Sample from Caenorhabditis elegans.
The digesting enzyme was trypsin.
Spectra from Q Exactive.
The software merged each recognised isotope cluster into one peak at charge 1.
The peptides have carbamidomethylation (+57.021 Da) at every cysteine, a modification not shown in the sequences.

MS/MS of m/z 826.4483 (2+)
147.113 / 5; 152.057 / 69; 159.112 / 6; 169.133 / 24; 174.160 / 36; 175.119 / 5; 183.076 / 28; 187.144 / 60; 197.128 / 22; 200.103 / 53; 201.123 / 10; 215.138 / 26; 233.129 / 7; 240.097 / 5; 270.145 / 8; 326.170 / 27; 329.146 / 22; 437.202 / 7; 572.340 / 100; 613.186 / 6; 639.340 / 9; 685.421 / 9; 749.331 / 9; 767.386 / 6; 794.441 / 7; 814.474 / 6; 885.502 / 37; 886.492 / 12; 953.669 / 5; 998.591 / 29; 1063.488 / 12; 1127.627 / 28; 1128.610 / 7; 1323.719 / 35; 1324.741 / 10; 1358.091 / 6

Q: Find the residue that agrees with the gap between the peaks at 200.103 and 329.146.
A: The spacing of 129.043 matches glutamate (E), whose residue mass is 129.043.

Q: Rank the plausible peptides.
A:
  AQEPVEIAEIPTNLK - confident

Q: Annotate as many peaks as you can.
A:
y1: 147.113
y5: 572.340
y6: 685.421
y7: 814.474
y8: 885.502
y9: 998.591
y10: 1127.627
b2: 200.103
b3: 329.146
b7: 767.386
b2-NH3: 183.076
internal-PV-CO: 169.133
internal-PV: 197.128
internal-EPV: 326.170